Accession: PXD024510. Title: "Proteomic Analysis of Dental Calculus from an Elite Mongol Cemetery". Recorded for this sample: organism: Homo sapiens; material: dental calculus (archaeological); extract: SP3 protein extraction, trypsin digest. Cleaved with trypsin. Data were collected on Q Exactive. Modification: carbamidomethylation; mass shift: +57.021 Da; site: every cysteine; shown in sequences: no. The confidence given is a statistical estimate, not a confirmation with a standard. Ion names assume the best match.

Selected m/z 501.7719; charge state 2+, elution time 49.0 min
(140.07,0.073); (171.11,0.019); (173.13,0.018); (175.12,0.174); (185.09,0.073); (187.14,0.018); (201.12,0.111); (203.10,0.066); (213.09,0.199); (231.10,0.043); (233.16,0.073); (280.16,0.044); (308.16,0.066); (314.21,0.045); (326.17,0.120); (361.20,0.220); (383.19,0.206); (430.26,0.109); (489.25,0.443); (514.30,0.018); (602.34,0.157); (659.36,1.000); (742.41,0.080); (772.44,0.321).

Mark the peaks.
[(175.12, "y1 +R"), (361.20, "y2 +W"), (489.25, "y3 +Q"), (602.34, "y4 +L"), (659.36, "y5 +G"), (772.44, "y6 +L"), (231.10, "b2 +ET"), (213.09, "b2-18"), (326.17, "b3-18"), (383.19, "b4-18"), (203.10, "a2"), (171.11, "internal LG")]

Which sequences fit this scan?
1) ETLGLQWR	99%

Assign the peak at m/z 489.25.
m/z 489.25: y3, the last 3 residues (QWR), charge 1+.